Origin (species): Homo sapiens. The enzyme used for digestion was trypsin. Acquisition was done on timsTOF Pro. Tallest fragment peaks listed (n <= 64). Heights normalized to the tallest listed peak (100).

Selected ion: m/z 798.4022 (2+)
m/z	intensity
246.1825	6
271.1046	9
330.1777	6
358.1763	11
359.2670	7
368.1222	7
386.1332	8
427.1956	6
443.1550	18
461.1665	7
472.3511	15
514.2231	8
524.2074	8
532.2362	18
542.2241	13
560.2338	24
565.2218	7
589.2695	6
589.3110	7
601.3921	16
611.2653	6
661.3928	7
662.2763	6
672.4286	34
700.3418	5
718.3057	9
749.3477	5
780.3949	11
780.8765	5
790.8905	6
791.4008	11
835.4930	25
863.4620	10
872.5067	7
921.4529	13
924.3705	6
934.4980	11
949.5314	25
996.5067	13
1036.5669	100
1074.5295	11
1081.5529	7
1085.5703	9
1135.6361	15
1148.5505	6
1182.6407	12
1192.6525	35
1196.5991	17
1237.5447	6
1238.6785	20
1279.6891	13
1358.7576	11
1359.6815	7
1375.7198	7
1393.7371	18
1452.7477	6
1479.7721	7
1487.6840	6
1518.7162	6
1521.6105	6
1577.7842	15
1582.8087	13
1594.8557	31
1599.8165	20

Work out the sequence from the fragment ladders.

The uncharged mass of the precursor at m/z 798.4022 (2+) is 1594.790 Da.

The y series is read from the C-terminus and starts from water plus a proton (19.018):
y2 246.1825: +227.1647 = maybe K + V; order not shown
y3 359.2670: +113.0845 = L/I
y4 472.3511: +113.0841 = L/I
y5 601.3921: +129.0410 = E
y6 672.4286: +71.0365 = A
y7 835.4930: +163.0644 = Y
y8 949.5314: +114.0384 = N
y9 1036.5669: +87.0355 = S
y10 1135.6361: +99.0692 = V
y11 1192.6525: +57.0164 = G
y12 1279.6891: +87.0366 = S
y(n) 1393.7371: +114.0480 = tentatively N, or G + G
Step from the final y ion to the whole peptide (MH+): 202.06 = maybe A + M, or D + S; order not shown

Here is the b series, read from the N-terminus and starting from a proton (1.007):
b(n) 461.1665: +460.1592 = an unassigned stretch
b(n) 560.2338: +99.0673 = V
b(n) 924.3705: +364.1367 = an unassigned stretch
b(n) 1237.5447: +313.1742 = an unassigned stretch
Whole peptide (MH+, less water) minus the last b ion: 340.24 = an unassigned stretch

Combined: [202.06 Da][114.0480 Da]SGVSNYAELL[227.1647 Da]. These steps give only the mass of each gap. I and L are not distinguished.

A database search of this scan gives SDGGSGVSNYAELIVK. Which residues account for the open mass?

SD weighs 202.059, for the gap of 202.06.
GG weighs 114.043, for the gap of 114.0480.
VK weighs 227.163, for the gap of 227.1647.
The whole peptide comes to 1594.784 Da, against 1594.790 measured.

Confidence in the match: 99%
Ions assigned: 246.1825 [y2], 359.2670 [y3], 472.3511 [y4], 601.3921 [y5], 672.4286 [y6], 835.4930 [y7], 949.5314 [y8], 1036.5669 [y9], 1135.6361 [y10], 1192.6525 [y11], 1279.6891 [y12], 1393.7371 [y14], 461.1665 [b6], 560.2338 [b7], 924.3705 [b10], 1237.5447 [b13], 1375.7198 [y14-H2O], 386.1332 [b5-H2O], 443.1550 [b6-H2O], 542.2241 [b7-H2O], 532.2362 [a7]